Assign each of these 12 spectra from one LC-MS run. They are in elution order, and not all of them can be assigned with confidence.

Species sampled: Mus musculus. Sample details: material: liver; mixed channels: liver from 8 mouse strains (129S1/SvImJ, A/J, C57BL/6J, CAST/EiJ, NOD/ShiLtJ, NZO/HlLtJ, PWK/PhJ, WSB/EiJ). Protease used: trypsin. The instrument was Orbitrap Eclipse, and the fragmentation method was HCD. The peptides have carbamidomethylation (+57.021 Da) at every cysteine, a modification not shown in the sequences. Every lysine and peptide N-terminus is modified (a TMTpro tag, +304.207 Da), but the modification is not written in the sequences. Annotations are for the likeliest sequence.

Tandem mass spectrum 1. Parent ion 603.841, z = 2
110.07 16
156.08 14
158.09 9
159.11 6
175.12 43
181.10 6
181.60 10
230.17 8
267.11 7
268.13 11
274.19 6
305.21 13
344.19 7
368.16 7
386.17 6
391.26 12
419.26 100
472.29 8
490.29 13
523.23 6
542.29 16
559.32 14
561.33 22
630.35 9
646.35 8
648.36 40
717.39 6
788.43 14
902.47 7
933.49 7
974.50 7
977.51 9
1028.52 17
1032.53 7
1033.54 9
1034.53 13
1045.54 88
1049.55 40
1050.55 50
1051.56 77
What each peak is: 175.12 is y1 +R; 274.19 is y2 +V; 559.32 is y5 +PTS; 646.35 is y6 +S; 717.39 is y7 +A; 788.43 is y8 +A; 419.26 is b1 +N; 490.29 is b2 +A; 561.33 is b3 +A; 648.36 is b4 +S; 933.49 is b7 +PTS; 158.09 is y1-NH3; 344.19 is y3-NH3; 542.29 is y5-NH3; 472.29 is b2-H2O; 630.35 is b4-H2O; 391.26 is a1; 305.21 is cleaved tag
Suggested sequence: NAASPTSVR
Probability correct: 99%
Lower-ranked matches: none
Calculated monoisotopic mass: 1205.6689 Da

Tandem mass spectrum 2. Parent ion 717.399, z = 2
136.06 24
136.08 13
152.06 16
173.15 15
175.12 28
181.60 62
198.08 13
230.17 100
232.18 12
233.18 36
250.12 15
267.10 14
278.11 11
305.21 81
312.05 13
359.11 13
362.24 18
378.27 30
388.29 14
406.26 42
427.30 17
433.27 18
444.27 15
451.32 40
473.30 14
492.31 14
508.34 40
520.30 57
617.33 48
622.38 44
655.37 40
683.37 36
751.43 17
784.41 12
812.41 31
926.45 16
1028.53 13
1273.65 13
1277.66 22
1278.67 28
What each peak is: no ion series assigned
Suggested sequence: no confident match

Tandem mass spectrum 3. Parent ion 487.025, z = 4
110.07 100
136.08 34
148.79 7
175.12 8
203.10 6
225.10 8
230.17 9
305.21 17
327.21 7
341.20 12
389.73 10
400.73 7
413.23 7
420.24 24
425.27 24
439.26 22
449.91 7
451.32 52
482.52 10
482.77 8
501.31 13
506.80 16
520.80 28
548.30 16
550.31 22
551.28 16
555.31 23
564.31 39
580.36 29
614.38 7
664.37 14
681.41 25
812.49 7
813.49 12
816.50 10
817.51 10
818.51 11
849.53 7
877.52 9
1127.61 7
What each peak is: 451.32 is y1 +K; 580.36 is y2 +E; 341.20 is b3++ +RGY; 389.73 is b4++ +P; 877.52 is b5 +V; 439.26 is b5++; 520.80 is b6++ +Y; 1127.61 is b7 +S; 564.31 is b7++; 400.73 is y4-H2O++; 501.31 is b2-NH3; 664.37 is b3-NH3; 555.31 is b7-H2O++; 849.53 is a5; 482.52 is precursor-H2O++++; 482.77 is precursor-NH3++++; 225.10 is int SH; 110.07 is Imm-H; 136.08 is Imm-Y; 305.21 is cleaved tag
Suggested sequence: RGYPVYSHTEK
Probability correct: 99%
Lower-ranked matches: none
Calculated monoisotopic mass: 1944.0714 Da

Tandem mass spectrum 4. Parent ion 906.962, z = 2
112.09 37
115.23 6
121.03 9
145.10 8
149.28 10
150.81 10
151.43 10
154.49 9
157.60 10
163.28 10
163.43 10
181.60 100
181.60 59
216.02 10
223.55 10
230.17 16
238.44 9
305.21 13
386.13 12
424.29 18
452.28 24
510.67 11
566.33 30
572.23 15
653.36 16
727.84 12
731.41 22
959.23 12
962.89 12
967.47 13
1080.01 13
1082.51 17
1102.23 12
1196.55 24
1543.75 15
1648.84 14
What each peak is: no ion series assigned
Suggested sequence: no reliable match

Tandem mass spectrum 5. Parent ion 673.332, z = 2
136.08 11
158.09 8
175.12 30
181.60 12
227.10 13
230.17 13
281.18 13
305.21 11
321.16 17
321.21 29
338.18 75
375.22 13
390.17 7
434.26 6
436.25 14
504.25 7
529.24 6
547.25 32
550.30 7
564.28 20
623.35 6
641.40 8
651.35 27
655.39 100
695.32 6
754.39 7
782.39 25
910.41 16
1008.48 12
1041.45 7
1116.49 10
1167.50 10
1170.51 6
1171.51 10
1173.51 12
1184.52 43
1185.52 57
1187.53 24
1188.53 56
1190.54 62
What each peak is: 175.12 is y1 +R; 338.18 is y2 +Y; 564.28 is y4 +PE; 695.32 is y5 +M; 910.41 is y8 +GGT; 436.25 is b1 +M; 550.30 is b3 +GG; 651.35 is b4 +T; 782.39 is b5 +M; 1008.48 is b7 +PE; 158.09 is y1-NH3; 321.16 is y2-NH3; 547.25 is y4-NH3; 623.35 is a4; 754.39 is a5; 390.17 is int PEY; 136.08 is Imm-Y; 305.21 is cleaved tag
Suggested sequence: MGGTMPEYR
Probability correct: 99%
Lower-ranked matches: none
Calculated monoisotopic mass: 1344.6491 Da

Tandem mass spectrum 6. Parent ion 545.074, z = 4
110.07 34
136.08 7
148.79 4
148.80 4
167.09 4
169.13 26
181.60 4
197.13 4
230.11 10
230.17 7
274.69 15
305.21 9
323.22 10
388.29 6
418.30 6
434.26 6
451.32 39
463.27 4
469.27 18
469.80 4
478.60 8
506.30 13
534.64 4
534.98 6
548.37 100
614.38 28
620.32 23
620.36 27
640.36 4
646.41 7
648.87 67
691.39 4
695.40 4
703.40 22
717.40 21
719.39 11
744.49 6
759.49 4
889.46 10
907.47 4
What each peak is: no ion series assigned
Suggested sequence: unassigned

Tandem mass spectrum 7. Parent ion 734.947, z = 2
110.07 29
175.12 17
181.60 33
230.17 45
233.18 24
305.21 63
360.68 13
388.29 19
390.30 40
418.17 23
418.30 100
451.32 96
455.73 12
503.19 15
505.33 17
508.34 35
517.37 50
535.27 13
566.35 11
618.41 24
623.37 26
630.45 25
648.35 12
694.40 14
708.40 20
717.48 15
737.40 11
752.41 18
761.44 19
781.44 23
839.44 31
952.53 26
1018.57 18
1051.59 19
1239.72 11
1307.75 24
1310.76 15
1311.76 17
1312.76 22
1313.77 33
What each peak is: 451.32 is y1 +K; 708.40 is y3 +PC; 839.44 is y4 +M; 952.53 is y5 +I; 1051.59 is y6 +V; 418.30 is b1 +I; 517.37 is b2 +V; 630.45 is b3 +I; 1018.57 is b6 +MPC; 390.30 is a1; 305.21 is cleaved tag
Suggested sequence: IVIMPCK
Probability correct: 70%
Lower-ranked matches: other - 30%

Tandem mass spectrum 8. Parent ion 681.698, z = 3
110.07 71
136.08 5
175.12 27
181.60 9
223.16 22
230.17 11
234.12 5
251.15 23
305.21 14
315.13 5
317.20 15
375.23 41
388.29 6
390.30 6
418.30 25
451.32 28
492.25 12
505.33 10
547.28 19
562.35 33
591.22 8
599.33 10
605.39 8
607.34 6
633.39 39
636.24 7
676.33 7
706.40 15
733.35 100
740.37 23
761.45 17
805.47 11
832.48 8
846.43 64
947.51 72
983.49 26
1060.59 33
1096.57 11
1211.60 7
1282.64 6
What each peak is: 175.12 is y1 +R; 375.23 is y3 +SI; 547.28 is y5 +GD; 676.33 is y6 +E; 733.35 is y7 +G; 846.43 is y8 +I; 983.49 is y9 +H; 492.25 is y9++; 1096.57 is y10 +L; 1211.60 is y11 +D; 1282.64 is y12 +A; 418.30 is b1 +L; 505.33 is b2 +S; 562.35 is b3 +G; 633.39 is b4 +A; 761.45 is b5 +Q; 832.48 is b6 +A; 947.51 is b7 +D; 1060.59 is b8 +L; 599.33 is b9++ +H; 390.30 is a1; 605.39 is a4; 223.16 is int LH-CO; 251.15 is int LH; 315.13 is int QAD; 110.07 is Imm-H; 305.21 is cleaved tag
Suggested sequence: LSGAQADLHIGEGDSIR
Probability correct: 99%
Lower-ranked matches: none
Calculated monoisotopic mass: 2042.0717 Da

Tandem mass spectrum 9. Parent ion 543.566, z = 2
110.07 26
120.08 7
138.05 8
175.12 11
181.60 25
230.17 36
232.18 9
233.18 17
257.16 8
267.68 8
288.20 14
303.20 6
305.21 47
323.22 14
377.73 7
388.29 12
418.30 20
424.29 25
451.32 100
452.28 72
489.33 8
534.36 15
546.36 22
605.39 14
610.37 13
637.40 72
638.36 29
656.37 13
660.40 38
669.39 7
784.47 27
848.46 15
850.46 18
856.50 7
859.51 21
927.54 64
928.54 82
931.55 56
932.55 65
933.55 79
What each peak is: no ion series assigned
Suggested sequence: no confident match

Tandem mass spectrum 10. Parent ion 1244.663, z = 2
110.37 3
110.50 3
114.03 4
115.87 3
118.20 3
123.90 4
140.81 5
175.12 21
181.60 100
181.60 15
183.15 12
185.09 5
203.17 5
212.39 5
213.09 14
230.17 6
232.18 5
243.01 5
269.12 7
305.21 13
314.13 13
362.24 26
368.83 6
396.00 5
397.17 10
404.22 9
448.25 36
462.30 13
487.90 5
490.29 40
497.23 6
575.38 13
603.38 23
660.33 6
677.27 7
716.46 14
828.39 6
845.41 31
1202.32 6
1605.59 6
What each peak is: 175.12 is y1 +R; 448.25 is y4 +TTA; 660.33 is y6 +PD; 845.41 is y9 +GGA; 362.24 is b1 +G; 490.29 is b2 +Q; 603.38 is b3 +I; 716.46 is b4 +L; 828.39 is y9-NH3; 462.30 is a2; 575.38 is a3; 185.09 is int PD-CO; 213.09 is int PD; 314.13 is int PDT; 305.21 is cleaved tag
Suggested sequence: GQILTM[Oxidation]ANPIIGNGGAPDTTAR
Probability correct: 90%
Lower-ranked matches: none
Calculated monoisotopic mass: 2487.3076 Da

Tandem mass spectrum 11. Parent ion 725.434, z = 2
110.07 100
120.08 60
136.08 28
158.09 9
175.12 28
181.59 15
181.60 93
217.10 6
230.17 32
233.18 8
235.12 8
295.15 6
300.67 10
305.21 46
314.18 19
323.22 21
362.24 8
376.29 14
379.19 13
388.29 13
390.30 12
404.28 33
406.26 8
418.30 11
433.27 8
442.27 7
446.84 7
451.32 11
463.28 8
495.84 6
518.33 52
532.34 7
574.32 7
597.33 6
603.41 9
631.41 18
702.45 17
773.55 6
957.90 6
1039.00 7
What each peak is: no ion series assigned
Suggested sequence: none found

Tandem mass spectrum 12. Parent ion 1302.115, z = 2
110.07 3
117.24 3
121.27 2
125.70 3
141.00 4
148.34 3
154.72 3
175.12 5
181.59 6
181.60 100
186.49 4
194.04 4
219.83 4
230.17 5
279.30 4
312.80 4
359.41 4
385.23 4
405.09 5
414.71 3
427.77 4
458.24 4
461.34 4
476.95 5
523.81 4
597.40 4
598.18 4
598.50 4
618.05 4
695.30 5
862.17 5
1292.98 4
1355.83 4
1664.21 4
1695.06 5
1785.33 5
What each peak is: no ion series assigned
Suggested sequence: unknown